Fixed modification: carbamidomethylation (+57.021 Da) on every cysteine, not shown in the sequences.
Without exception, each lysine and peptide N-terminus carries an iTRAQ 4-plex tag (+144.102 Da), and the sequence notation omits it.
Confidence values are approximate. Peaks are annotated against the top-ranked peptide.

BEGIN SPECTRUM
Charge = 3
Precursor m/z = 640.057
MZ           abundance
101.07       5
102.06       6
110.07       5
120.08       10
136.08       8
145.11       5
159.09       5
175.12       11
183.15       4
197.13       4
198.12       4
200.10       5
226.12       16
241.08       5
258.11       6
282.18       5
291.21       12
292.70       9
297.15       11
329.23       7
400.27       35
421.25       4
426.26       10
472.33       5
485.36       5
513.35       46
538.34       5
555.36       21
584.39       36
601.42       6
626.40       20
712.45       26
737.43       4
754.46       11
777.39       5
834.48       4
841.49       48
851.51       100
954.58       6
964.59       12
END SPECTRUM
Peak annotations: 175.12 (y1), 555.36 (y5), 626.40 (y6), 754.46 (y7), 851.51 (y8), 426.26 (y8++), 964.59 (y9), 329.23 (b2), 400.27 (b3), 513.35 (b4), 584.39 (b5), 712.45 (b6), 841.49 (b7), 954.58 (b8), 538.34 (y5-NH3), 737.43 (y7-NH3), 834.48 (y8-NH3), 485.36 (a4), 198.12 (int(PQ-CO)), 200.10 (int(AQ)), 226.12 (int(PQ)), 258.11 (int(QE)), 282.18 (int(API)), 297.15 (int(PQA)), 101.07 (imm. Q), 102.06 (imm. E), 145.11 (intact tag)
Candidates, best first:
#1 ALALAQEILPQAPIAVR (confidence 99%)
Modified residues: only the fixed ones
Elemental formula: C85[13C]3H152N23[15N]O23
Calculated monoisotopic mass: 1917.1533 Da
Matched intensity: 85%
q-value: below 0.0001
Source protein: Enoyl-CoA hydratase domain-containing protein 2, mitochondrial (Echdc2, Q3TLP5)
Protein positions: 228-244
Measured neutral mass: 1917.149 Da

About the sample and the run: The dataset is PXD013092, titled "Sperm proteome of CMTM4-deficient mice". Biological source: Mus musculus. Recorded for this sample: material: sperm; itraq mix: Cmtm4 knockout and wild type. Cleaved with trypsin. Instrument of acquisition: Q Exactive.